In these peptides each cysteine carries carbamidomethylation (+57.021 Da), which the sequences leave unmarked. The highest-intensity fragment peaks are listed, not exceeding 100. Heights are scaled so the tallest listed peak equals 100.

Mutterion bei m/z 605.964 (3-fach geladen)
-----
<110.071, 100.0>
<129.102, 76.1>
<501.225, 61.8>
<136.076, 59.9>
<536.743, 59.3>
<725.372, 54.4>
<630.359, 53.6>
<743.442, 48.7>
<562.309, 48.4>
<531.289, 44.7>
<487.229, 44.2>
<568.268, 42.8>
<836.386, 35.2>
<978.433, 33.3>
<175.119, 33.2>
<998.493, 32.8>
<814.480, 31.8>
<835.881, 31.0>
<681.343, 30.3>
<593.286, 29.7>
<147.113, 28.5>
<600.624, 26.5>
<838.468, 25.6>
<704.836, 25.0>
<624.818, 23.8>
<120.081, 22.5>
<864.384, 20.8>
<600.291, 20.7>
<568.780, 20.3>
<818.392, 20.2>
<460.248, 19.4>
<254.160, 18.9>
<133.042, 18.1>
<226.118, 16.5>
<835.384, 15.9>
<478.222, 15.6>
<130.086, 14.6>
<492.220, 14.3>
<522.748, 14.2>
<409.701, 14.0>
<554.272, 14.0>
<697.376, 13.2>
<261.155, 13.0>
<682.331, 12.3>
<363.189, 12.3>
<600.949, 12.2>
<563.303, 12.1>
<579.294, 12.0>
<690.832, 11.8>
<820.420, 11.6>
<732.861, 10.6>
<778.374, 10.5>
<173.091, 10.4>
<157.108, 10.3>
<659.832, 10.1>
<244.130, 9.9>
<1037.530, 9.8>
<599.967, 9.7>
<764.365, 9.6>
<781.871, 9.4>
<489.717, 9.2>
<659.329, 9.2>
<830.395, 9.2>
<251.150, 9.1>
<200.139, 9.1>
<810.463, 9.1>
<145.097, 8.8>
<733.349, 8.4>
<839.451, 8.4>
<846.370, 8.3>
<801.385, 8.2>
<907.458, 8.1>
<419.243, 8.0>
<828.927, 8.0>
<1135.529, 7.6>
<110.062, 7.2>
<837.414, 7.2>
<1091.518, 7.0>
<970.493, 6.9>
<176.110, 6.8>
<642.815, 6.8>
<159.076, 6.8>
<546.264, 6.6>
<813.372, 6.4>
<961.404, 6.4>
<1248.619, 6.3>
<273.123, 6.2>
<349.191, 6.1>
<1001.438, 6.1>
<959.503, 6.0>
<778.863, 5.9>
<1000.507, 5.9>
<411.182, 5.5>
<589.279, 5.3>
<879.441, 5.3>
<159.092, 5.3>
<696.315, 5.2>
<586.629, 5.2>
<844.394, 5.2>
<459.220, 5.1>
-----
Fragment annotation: y1 at 147.113; y2 at 261.155; y5 at 681.343; y6 at 818.392; y6(2+) at 409.701; y7 at 978.433; y7(2+) at 489.717; y8 at 1091.518; y8(2+) at 546.264; y11(2+) at 733.349; y12(2+) at 781.871; y13(2+) at 830.395; b2 at 254.160; b3(2+) at 176.110; b5 at 562.309; b6 at 725.372; b6(2+) at 363.189; b7 at 838.468; b8 at 998.493; b9 at 1135.529; b9(2+) at 568.268; b10 at 1248.619; b10(2+) at 624.818; b11(2+) at 704.836; b12(2+) at 778.374; b13(2+) at 835.384; y1-H2O at 129.102; y1-NH3 at 130.086; y2-NH3 at 244.130; y6-NH3 at 801.385; y7-NH3 at 961.404; b11-NH3(2+) at 696.315; a6 at 697.376; a7 at 810.463; a8 at 970.493; p-H2O(3+) at 599.967; p-NH3(3+) at 600.291; internal HL at 251.150; internal LCH at 411.182; imm(H) at 110.071; imm(F) at 120.081; imm(C(cam)) at 133.042; imm(Y) at 136.076; p-NH3(3+) isotope at 600.624; b13(2+) isotope at 835.881; b13(2+) 2nd isotope at 836.386
Plausible peptides:
1. RPPPNYLCHLCFNK - high, 99%
Modified residues: only the fixed ones; Elemental formula: C81H122N24O20S2; Species: Mus musculus

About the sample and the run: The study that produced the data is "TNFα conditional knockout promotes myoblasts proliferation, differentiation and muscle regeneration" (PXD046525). In terms of species, the sample is from Mus musculus. Experimental condition: material: primary myoblasts; genotype: floxed control (Tnf flox); time: 2 days differentiation; extract: nuclear protein fraction. The proteins had been digested by trypsin. Instrument used: Orbitrap Exploris 480. Fragmentation used: HCD.